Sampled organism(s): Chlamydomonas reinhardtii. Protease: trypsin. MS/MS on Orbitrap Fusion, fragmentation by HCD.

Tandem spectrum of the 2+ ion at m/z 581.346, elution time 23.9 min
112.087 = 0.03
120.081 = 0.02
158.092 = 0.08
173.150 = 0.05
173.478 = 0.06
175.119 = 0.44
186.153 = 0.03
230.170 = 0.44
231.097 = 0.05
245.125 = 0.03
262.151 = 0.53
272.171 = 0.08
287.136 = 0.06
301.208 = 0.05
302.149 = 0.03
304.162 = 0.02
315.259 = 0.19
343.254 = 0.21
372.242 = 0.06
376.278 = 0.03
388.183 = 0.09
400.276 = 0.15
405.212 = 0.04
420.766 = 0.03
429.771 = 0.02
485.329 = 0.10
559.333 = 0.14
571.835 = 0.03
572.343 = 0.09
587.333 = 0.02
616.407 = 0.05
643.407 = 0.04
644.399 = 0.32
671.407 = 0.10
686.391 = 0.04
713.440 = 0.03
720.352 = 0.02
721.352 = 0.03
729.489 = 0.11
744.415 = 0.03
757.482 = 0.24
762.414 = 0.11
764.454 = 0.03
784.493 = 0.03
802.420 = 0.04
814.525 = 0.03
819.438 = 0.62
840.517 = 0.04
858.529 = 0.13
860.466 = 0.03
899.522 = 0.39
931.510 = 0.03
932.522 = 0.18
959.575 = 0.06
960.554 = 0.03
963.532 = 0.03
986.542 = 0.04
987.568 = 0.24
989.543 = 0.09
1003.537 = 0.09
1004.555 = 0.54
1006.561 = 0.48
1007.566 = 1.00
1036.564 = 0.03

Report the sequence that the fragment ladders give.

Charge 2+ and m/z 581.346 put the neutral mass of the precursor at 1160.677 Da.

y series, read from the C-terminus, starting from water plus a proton (19.018):
y1 175.119: +156.101 = R
y2 304.162: +129.043 = E
y3 405.212: +101.050 = T
y? 762.414: +357.202 = residues not identified by this step
y? 819.438: +57.024 = G
Between the last y ion and the whole peptide (MH+): 342.25 = L/I with the terminal +229.16

b series, read from the N-terminus, starting from a proton (1.007):
b1 343.254: +342.247 = L/I with the terminal +229.16
b2 400.276: +57.022 = G
b4 644.399: +244.123 = perhaps F + P, or L/I + M (order unknown)
b5 757.482: +113.083 = L/I
b6 858.529: +101.047 = T
b7 987.568: +129.039 = E
Between the last b ion and the whole peptide (MH+ - H2O): 156.11 = R

So far the sequence reads (tmt)-LG<gap 244.123>LTER, with masses in place of the unread parts. L = Leu or Ile.

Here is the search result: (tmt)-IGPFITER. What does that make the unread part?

- PF: calculated 244.121, observed 244.123
The whole peptide comes to 1160.676 Da, against 1160.677 measured.

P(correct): 98%
Assignments:
m/z 112.087: R-NH3 immonium
m/z 120.081: F immonium
m/z 158.092: y1-NH3
m/z 175.119: y1
m/z 230.170: intact tag
m/z 287.136: y2-NH3
m/z 302.149: GPF internal
m/z 304.162: y2
m/z 315.259: a1
m/z 343.254: b1
m/z 388.183: y3-NH3
m/z 400.276: b2
m/z 405.212: y3
m/z 572.343: p-H2O^2
m/z 616.407: a4
m/z 644.399: b4
m/z 729.489: a5
m/z 757.482: b5
m/z 762.414: y6
m/z 819.438: y7
m/z 840.517: b6-H2O
m/z 858.529: b6
m/z 959.575: a7
m/z 987.568: b7